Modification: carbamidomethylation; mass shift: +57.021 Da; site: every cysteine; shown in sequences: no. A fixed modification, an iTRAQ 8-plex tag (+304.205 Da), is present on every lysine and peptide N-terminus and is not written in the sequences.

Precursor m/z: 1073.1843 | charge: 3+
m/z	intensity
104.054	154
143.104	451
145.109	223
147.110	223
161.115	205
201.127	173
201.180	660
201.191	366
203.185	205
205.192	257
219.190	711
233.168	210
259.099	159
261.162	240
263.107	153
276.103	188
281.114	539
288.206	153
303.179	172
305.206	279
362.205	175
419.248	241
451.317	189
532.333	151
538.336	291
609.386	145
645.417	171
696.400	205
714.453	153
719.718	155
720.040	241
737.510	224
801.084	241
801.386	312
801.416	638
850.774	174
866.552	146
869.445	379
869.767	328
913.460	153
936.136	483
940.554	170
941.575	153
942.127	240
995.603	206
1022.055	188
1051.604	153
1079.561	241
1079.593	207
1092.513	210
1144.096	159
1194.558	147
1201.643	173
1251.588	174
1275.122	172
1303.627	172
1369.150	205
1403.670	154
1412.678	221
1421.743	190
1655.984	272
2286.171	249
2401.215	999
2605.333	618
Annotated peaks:
281.114  y2
737.510  b1
866.552  b2
995.603  b3
714.453  b4^2
1655.984  b6
1022.055  b9^2
1079.593  b10^2
1144.096  b11^2
1201.643  b12^2
1412.678  b16^2
263.107  y2-H2O
1403.670  b16-H2O^2
104.054  immonium M
Sequence: KEEKVEEEEDEDFGMSLFD
Match confidence: 99%
Next best: none in contention
Mods: only the fixed ones; Precursor mass error: -14.8 ppm; Backbone bonds with an ion: 11 of 18; Observed mass: 3216.531 Da; Residues whose order the peaks leave open: V5-E6, F13-S16, F18-D19

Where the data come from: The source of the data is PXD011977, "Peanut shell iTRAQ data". This one is from Arachis hypogaea. Conditions of this sample: run type: fraction series; material: shell; extract: high-pH reversed-phase peptide fraction; itraq channels: mixed treatment conditions. Protein digestion was performed with trypsin. The measurements were made on TripleTOF 5600.